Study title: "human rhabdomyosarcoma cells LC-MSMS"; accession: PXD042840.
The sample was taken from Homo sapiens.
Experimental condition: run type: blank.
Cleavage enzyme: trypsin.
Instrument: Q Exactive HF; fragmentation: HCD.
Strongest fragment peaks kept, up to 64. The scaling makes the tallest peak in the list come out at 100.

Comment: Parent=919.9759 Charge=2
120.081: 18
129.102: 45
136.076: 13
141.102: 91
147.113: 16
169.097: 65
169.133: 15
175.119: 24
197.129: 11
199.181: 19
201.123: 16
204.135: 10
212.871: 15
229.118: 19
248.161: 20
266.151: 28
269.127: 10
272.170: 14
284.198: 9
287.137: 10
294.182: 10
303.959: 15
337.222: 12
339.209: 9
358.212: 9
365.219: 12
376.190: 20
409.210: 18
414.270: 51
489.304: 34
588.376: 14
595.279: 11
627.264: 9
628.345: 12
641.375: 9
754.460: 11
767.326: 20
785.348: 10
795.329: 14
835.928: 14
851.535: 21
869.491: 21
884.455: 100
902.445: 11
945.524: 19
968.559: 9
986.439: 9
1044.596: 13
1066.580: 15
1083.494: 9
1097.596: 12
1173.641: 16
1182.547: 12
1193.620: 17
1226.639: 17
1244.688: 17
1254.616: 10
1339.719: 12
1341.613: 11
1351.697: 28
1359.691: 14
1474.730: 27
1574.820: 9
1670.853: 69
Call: APPVDDAEVDELVLQTK, probability 0.99
Modified residues: none | Error: +3.4 ppm | Matched intensity: 58% | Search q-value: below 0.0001 | Protein: Tyrosine-protein kinase BAZ1B (BAZ1B, Q9UIG0) | Location: 1319-1335 | Protein's organism: Homo sapiens | Residues the ladder does not order: D10-L12, L14-Q15
Annotation:
129.102: y1-H2O
141.102: a2
147.113: y1
169.097: b2
169.133: int(PV-CO)
197.129: int(PV)
201.123: int(EV-CO)
229.118: int(EV)
248.161: y2
266.151: b3
294.182: int(PPV)
337.222: a4
358.212: y3-H2O
365.219: b4
409.210: int(PPVD)
489.304: y4
588.376: y5
595.279: b6
627.264: int(PVDDAE)
835.928: y15++
884.455: y16++
945.524: y8
1044.596: y9
1173.641: y10
1244.688: y11
1359.691: y12
1474.730: y13
1670.853: y15
Probable co-eluting peptide: VKEQLEAAKPEPVIEEVDLANLAPR, 3+, precursor 920.18. Ions: y1 175.119, y2 272.170, y6 641.375, y7 754.460, y8 869.491, y9 968.559, y10 1097.596, y11 1226.639, y12 1339.719